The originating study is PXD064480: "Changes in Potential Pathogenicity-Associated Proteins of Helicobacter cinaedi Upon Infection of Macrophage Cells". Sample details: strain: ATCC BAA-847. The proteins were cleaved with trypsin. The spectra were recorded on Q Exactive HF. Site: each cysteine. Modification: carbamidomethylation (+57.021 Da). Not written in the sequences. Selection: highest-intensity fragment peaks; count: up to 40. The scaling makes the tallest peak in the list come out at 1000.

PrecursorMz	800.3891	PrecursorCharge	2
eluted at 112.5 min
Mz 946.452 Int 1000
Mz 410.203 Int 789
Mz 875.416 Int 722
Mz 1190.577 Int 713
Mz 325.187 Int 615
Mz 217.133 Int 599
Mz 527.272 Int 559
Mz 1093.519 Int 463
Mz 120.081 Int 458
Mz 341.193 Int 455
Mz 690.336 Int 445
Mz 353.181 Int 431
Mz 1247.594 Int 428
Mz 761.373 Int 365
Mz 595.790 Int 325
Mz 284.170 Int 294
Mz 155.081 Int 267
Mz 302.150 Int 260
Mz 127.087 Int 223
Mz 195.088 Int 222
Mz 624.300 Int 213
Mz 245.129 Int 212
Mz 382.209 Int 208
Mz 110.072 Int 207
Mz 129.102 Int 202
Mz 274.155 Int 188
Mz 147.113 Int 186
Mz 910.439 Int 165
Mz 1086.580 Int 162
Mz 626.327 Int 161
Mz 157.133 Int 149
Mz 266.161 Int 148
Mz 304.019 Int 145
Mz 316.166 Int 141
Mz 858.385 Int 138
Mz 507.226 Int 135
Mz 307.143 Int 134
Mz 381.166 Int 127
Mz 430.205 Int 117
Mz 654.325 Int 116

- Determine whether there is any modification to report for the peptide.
  Yes. Reportable: cyclisation to pyroglutamate on the N-terminus.

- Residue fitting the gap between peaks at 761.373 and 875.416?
  The peaks are 114.043 apart, matching asparagine (N) with residue mass 114.043.

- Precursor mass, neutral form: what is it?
  1598.764 Da [(m/z − 1.00728) × 2].

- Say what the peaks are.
  147.113 -> y1; 284.170 -> y2; 341.193 -> y3; 527.272 -> y4; 690.336 -> y5; 761.373 -> y6; 875.416 -> y7; 946.452 -> y8; 1093.519 -> y9; 1190.577 -> y10; 595.790 -> y10++; 1247.594 -> y11; 624.300 -> y11++; 353.181 -> b4; 410.203 -> b5; 654.325 -> b7; 910.439 -> b10; 129.102 -> y1-H2O; 266.161 -> y2-H2O; 858.385 -> y7-NH3; 325.187 -> a4; 382.209 -> a5; 626.327 -> a7; 127.087 -> int GP-CO; 155.081 -> int GP; 195.088 -> int GH; 217.133 -> int PF-CO; 245.129 -> int PF; 302.150 -> int GPF; 316.166 -> int PFA; 381.166 -> int WGH; 110.072 -> Imm-H; 120.081 -> Imm-F

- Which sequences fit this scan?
  1. [Gln->pyro-Glu]-QGALGPFANAYWGHK [almost certain, 99%]

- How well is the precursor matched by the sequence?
  +0.4 ppm, based on a calculated m/z of 800.3888.

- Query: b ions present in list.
  b4, b5, b7 and b10.

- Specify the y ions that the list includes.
  y1, y2, y3, y4, y5, y6, y7, y8, y9, y10 and y11.

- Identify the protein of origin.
  Membrane-bound hydrogenase 1 large subunit (hyaB, A0AAI8QGT9), residues 163 to 177.